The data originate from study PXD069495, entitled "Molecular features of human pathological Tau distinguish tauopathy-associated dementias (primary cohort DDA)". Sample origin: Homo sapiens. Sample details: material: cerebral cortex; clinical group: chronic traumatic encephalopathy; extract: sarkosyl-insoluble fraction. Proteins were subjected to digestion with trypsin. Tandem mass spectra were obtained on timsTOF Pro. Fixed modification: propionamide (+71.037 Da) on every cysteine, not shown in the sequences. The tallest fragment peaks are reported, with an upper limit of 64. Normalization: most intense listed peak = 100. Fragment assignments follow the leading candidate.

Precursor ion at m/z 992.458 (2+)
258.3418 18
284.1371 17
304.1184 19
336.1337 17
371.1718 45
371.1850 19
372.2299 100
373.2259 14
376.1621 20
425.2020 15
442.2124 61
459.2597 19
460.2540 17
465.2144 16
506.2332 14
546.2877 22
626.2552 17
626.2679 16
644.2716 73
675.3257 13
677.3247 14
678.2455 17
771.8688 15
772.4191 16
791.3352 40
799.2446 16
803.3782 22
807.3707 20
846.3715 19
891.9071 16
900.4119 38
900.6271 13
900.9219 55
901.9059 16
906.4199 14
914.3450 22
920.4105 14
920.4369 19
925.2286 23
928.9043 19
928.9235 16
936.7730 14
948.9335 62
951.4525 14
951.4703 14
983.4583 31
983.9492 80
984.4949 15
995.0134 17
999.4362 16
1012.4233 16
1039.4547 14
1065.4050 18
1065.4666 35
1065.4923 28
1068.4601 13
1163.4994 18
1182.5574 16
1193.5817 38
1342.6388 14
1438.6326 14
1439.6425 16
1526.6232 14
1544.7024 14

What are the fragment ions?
{"internal PW": 284.1371, "b(3)": 371.1718, "y(3)": 372.2299, "b(4)": 442.2124, "y(4)": 459.2597, "y(5)": 546.2877, "b(6)-H2O": 626.2552, "b(6)": 644.2716, "y(6)": 675.3257, "y(13)++": 771.8688, "b(7)": 791.3352, "y(7)": 803.3782, "y(14)++": 807.3707, "b(15)-H2O++": 846.3715, "y(15)-NH3++": 891.9071, "y(15)++": 900.4119, "y(16)++": 948.9335, "precursor-H2O++": 983.4583, "precursor-NH3++": 983.9492, "y(9)": 1065.4923, "b(10)-H2O": 1163.4994, "y(10)": 1193.5817, "b(12)": 1438.6326, "b(12) isotope": 1439.6425}

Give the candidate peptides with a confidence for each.
SPWASDFKDFQESSPQK [99%]

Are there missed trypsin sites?
Missed cleavages: 1; C-terminal to K8.

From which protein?
Microtubule-associated protein 1A (MAP1A, P78559), residues 1749 to 1765.

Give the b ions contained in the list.
b3, b4, b6, b7 and b12.

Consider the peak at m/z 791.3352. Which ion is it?
At m/z 791.3352 the ion is b(7), which denotes the first 7 residues (SPWASDF), charge 1+.